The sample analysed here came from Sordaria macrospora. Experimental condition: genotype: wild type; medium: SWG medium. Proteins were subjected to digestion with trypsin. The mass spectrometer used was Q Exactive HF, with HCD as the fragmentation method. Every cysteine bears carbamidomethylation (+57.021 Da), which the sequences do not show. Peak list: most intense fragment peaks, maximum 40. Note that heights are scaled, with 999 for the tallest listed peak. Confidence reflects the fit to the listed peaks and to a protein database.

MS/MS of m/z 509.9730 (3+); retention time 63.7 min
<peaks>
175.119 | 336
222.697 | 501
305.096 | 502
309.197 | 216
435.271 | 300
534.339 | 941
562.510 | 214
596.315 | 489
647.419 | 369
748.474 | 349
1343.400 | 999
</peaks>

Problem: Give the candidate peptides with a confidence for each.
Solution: DVRPQLATLVLFR (0.99)

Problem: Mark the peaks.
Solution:
- 175.119: y1
- 435.271: y3
- 534.339: y4
- 596.315: b5
- 647.419: y5
- 748.474: y6

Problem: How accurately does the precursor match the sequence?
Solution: The calculated m/z comes out at 509.9717, for an error of +2.5 ppm.

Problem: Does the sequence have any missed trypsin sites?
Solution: Missed sites: 0.

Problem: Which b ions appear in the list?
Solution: b5.